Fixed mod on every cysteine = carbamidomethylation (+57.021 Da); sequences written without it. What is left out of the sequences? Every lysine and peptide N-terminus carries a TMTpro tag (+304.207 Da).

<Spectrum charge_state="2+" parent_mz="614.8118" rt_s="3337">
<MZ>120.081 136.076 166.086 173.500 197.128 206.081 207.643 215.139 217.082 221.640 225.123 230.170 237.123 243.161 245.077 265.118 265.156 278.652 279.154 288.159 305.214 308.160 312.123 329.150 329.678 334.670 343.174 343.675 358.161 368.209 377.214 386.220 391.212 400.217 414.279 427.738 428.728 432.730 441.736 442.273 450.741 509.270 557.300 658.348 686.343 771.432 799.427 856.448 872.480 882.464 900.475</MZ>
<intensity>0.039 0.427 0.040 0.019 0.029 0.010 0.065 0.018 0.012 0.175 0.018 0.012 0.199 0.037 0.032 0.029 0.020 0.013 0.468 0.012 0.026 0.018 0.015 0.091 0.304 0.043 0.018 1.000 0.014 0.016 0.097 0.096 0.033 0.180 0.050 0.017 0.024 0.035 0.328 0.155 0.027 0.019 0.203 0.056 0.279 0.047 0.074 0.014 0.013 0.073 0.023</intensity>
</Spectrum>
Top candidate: HDELTYF
Posterior probability: 0.99
Error: -0.5 ppm
Explained intensity: 49%
Bonds covered: 6 of 6
Taxon: Rattus norvegicus
Order taken from the database: none
Annotated peaks: {"y1 +F": 166.09, "y2 +Y": 329.15, "b1 +H": 442.27, "b2 +D": 557.30, "b3 +E": 686.34, "b4 +L": 799.43, "b4(2+)": 400.22, "b5 +T": 900.48, "b5(2+)": 450.74, "b4-18(2+)": 391.21, "b5-18": 882.46, "b5-18(2+)": 441.74, "a1": 414.28, "a3": 658.35, "a4": 771.43, "a5": 872.48, "int(LT-18)": 197.13, "int(LT)": 215.14, "int(DE-28)": 217.08, "int(TY-28)": 237.12, "int(DE)": 245.08, "int(TY)": 265.12, "int(DEL)": 358.16, "Imm-F": 120.08, "Imm-Y": 136.08, "cleaved tag": 305.21}

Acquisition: Biological source: Rattus norvegicus. Recorded for this sample: material: whole brain. The digesting enzyme was trypsin. Spectra were acquired by HCD fragmentation; the instrument was Orbitrap Fusion.